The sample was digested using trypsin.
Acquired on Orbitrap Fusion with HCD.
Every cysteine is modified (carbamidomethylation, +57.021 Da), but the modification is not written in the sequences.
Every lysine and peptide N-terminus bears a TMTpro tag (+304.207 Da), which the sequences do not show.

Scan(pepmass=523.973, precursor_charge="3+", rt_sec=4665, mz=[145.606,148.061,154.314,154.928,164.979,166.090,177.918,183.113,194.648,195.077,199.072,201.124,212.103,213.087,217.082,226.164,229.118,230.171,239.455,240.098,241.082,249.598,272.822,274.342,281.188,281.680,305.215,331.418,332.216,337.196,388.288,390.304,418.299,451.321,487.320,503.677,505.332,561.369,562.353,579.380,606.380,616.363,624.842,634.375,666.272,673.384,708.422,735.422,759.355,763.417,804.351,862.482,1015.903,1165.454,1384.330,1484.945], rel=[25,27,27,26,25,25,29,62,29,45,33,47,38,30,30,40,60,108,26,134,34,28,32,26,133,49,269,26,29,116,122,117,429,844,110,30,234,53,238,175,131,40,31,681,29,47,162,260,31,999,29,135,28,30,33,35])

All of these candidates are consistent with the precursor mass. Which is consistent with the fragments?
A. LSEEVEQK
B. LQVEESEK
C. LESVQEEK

A, sequence LSEEVEQK. b and y ion matches: 9 for A, 3 for B and 4 for C.

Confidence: firm, 99%
Fragment assignments: 763.417 [b(4)] | 451.321 [y(1)] | 634.375 [b(3)] | 418.299 [b(1)] | 305.215 [whole tag] | 735.422 [a(4)] | 562.353 [y(2)-NH3] | 505.332 [b(2)] | 579.380 [y(2)] | 708.422 [y(3)] | 862.482 [b(5)] | 606.380 [a(3)] | 390.304 [a(1)] | 487.320 [b(2)-H2O] | 229.118 [int(EV)] | 561.369 [y(2)-H2O] | 281.680 [y(2)-NH3²⁺] | 201.124 [int(EV-CO)] | 616.363 [b(3)-H2O] | 226.164 [y(1)²⁺] | 199.072 [int(SE-H2O)] | 217.082 [int(SE)]